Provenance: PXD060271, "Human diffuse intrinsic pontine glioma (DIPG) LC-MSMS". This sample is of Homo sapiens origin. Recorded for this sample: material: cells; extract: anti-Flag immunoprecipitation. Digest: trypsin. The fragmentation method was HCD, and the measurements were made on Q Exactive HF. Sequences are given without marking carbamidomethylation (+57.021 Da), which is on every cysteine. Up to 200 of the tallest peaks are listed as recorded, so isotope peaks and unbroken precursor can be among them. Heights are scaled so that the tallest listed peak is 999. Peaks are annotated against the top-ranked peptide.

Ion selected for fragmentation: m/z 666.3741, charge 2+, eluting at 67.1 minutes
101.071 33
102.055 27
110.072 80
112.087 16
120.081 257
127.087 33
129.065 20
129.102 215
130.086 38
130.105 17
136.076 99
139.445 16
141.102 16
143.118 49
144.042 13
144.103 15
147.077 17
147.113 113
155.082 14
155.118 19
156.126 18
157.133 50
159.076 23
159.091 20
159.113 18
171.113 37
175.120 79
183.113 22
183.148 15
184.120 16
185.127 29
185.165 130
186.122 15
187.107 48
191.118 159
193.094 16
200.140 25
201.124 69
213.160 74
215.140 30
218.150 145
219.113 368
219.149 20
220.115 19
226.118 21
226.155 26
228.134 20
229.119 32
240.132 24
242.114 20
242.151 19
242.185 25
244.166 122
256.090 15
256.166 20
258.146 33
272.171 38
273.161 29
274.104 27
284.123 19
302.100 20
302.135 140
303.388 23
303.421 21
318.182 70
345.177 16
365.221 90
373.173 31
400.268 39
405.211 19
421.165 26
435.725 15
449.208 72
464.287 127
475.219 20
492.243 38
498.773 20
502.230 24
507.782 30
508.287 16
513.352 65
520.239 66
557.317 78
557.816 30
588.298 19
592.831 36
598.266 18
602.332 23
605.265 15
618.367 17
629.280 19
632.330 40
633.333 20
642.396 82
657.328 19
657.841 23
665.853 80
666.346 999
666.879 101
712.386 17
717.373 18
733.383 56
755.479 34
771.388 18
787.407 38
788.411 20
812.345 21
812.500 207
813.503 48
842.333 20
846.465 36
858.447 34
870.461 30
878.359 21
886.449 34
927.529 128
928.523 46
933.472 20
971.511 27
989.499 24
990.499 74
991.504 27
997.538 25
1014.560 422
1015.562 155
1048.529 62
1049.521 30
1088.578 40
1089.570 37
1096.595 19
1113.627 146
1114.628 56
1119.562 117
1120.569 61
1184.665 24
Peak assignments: 102.055: imm E; 112.087: imm R-NH3; 120.081: imm F; 129.102: y(1)-H2O; 130.086: y(1)-NH3; 130.105: y(1)-H2O M+1; 143.118: AV-CO internal; 147.113: y(1); 159.113: VS-CO internal; 171.113: AV internal; 187.107: VS internal; 191.118: a(2); 219.113: b(2); 220.115: b(2) M+1; 226.155: y(2)-H2O; 244.166: y(2); 258.146: AVS internal; 284.123: VSD-H2O internal; 302.135: VSD internal; 318.182: b(3); 373.173: AVSD internal; 400.268: y(3); 405.211: b(4); 492.243: a(5); 498.773: y(9)-H2O++; 502.230: b(5)-H2O; 507.782: y(9)++; 508.287: y(9)++ M+1; 513.352: y(4); 520.239: b(5); 557.317: y(10)++; 557.816: y(10)++ M+1; 592.831: y(11)++; 642.396: y(5); 755.479: y(6); 812.500: y(7); 813.503: y(7) M+1; 927.529: y(8); 997.538: y(9)-NH3; 1014.560: y(9); 1015.562: y(9) M+1; 1088.578: b(10); 1096.595: y(10)-NH3; 1113.627: y(10); 1114.628: y(10) M+1; 1184.665: y(11)
Sequences that fit:
1. FAVSDGLELRPK 99%
Formula: C60H98N16O18 | Precursor error: +6.9 ppm | Backbone bonds with an ion: 11 of 11 | Stretches of unproven order: none